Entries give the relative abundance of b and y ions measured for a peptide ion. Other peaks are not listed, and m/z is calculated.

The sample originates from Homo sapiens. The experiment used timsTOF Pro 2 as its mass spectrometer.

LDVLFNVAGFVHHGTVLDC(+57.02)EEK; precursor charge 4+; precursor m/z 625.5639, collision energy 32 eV
x: 229.118 rel_int: 78.71 ann: b2
x: 276.155 rel_int: 18.03 ann: y2
x: 328.187 rel_int: 19.68 ann: b3
x: 594.272 rel_int: 80.32 ann: y10^2
x: 662.801 rel_int: 98.34 ann: y11^2
x: 680.256 rel_int: 54.10 ann: y5
x: 702.382 rel_int: 100.00 ann: b6
x: 712.335 rel_int: 34.42 ann: y12^2
x: 804.420 rel_int: 83.59 ann: b15^2
x: 814.380 rel_int: 62.30 ann: y14^2
x: 849.899 rel_int: 93.46 ann: y15^2
x: 956.455 rel_int: 39.36 ann: y17^2

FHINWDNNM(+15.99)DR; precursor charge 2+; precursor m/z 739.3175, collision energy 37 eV
x: 285.135 rel_int: 82.52 ann: b2
x: 398.219 rel_int: 95.02 ann: b3
x: 437.181 rel_int: 30.00 ann: y3
x: 512.262 rel_int: 82.52 ann: b4
x: 665.267 rel_int: 100.00 ann: y5
x: 1080.416 rel_int: 87.50 ann: y8
x: 1193.500 rel_int: 25.00 ann: y9

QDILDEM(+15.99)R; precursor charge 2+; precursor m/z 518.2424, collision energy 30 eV
x: 244.093 rel_int: 10.10 ann: b2
x: 322.154 rel_int: 22.22 ann: y2
x: 451.197 rel_int: 22.22 ann: y3
x: 470.261 rel_int: 24.24 ann: b4
x: 566.224 rel_int: 13.13 ann: y4
x: 585.288 rel_int: 23.23 ann: b5
x: 679.308 rel_int: 100.00 ann: y5
x: 792.392 rel_int: 22.22 ann: y6
x: 907.419 rel_int: 35.35 ann: y7

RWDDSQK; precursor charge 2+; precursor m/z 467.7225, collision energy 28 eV
x: 275.171 rel_int: 4.74 ann: y2
x: 343.188 rel_int: 1.39 ann: b2
x: 362.203 rel_int: 15.04 ann: y3
x: 458.215 rel_int: 41.09 ann: b3
x: 477.230 rel_int: 6.96 ann: y4
x: 573.242 rel_int: 100.00 ann: b4
x: 592.257 rel_int: 6.41 ann: y5
x: 660.274 rel_int: 34.25 ann: b5
x: 778.337 rel_int: 2.79 ann: y6
x: 788.332 rel_int: 32.74 ann: b6

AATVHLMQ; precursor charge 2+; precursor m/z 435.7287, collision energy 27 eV
x: 278.117 rel_int: 65.04 ann: y2
x: 391.201 rel_int: 28.91 ann: y3
x: 480.257 rel_int: 74.71 ann: b5
x: 528.260 rel_int: 100.00 ann: y4
x: 593.341 rel_int: 72.27 ann: b6
x: 627.328 rel_int: 47.00 ann: y5
x: 724.381 rel_int: 38.55 ann: b7
x: 728.376 rel_int: 85.55 ann: y6
x: 799.413 rel_int: 61.43 ann: y7

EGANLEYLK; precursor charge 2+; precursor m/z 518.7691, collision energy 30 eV
x: 258.108 rel_int: 66.65 ann: b3
x: 260.197 rel_int: 84.86 ann: y2
x: 372.151 rel_int: 19.70 ann: b4
x: 423.260 rel_int: 36.35 ann: y3
x: 485.235 rel_int: 53.03 ann: b5
x: 552.303 rel_int: 100.00 ann: y4
x: 614.278 rel_int: 62.11 ann: b6
x: 665.387 rel_int: 98.49 ann: y5
x: 779.430 rel_int: 95.46 ann: y6
x: 850.467 rel_int: 74.22 ann: y7
x: 907.488 rel_int: 57.57 ann: y8